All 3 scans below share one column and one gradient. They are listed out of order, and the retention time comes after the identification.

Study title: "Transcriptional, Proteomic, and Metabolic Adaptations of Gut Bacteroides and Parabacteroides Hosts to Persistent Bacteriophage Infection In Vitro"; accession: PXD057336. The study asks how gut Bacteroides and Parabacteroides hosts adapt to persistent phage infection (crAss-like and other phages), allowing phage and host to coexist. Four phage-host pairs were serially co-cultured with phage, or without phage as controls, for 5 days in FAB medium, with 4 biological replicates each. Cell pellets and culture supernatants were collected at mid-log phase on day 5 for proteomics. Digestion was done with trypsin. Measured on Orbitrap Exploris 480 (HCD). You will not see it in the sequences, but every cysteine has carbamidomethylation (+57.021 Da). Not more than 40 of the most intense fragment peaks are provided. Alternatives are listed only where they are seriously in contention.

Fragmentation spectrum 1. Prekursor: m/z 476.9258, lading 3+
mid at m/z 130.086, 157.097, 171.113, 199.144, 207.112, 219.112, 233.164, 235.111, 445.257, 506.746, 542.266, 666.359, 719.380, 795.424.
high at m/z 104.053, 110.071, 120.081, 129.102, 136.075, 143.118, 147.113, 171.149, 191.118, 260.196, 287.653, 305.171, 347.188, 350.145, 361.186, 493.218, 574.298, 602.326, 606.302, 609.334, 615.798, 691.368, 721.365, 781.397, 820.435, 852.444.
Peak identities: [(120.081, "immonium F"), (609.334, "y5"), (129.102, "y1-H2O"), (147.113, "y1"), (260.196, "y2"), (721.365, "b6"), (820.435, "b7"), (305.171, "y5²⁺"), (574.298, "b5"), (350.145, "int PHD"), (361.186, "b6²⁺"), (287.653, "b5²⁺"), (110.071, "immonium H"), (445.257, "b4"), (130.086, "y1-NH3"), (666.359, "y11²⁺")]
Putative IDs:
1. PPLHEFVPHDLK - very strong, 99%
tR = 52.0 min

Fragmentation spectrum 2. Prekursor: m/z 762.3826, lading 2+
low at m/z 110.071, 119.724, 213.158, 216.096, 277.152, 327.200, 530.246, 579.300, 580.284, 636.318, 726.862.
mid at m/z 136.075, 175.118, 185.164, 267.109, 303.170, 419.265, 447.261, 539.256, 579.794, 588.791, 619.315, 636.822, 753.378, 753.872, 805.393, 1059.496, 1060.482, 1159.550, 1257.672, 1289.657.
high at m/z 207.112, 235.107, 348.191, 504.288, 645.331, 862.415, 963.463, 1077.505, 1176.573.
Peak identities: [(1077.505, "b10"), (348.191, "b3"), (235.107, "b2"), (862.415, "y8"), (1176.573, "y11"), (963.463, "y9"), (207.112, "a2"), (645.331, "y12²⁺"), (504.288, "y5"), (588.791, "y11²⁺"), (753.872, "p-NH3²⁺"), (539.256, "y10²⁺"), (805.393, "y7"), (1289.657, "y12"), (136.075, "immonium Y"), (619.315, "y6"), (175.118, "y1"), (447.261, "b4"), (185.164, "int LV-CO"), (753.378, "p-H2O²⁺"), (1159.550, "y11-NH3"), (1059.496, "b10-H2O"), (419.265, "a4"), (636.822, "y12-NH3²⁺"), (530.246, "y10-H2O²⁺"), (726.862, "y13²⁺"), (213.158, "int LV"), (277.152, "int YL"), (327.200, "int LVN"), (216.096, "int NT")]
Putative IDs:
1. AYLVNTGWN(deam)GSGKR - very strong, 99%
tR = 52.9 min

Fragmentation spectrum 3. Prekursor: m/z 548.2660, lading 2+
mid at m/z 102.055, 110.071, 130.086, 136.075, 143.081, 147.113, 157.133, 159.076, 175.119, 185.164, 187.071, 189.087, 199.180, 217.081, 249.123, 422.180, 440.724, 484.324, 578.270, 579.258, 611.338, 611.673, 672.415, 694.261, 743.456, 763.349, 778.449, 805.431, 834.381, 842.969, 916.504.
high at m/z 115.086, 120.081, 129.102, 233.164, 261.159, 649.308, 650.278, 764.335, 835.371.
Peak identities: [(120.081, "immonium F"), (835.371, "y8"), (233.164, "a2"), (764.335, "y7"), (261.159, "b2"), (649.308, "y6"), (578.270, "y5"), (175.119, "y1"), (834.381, "b8"), (159.076, "int AN(deam)-CO"), (187.071, "int AN(deam)"), (422.180, "y3")]
Putative IDs:
1. FLAN(deam)AGVCSR - very strong, 98%
tR = 52.3 min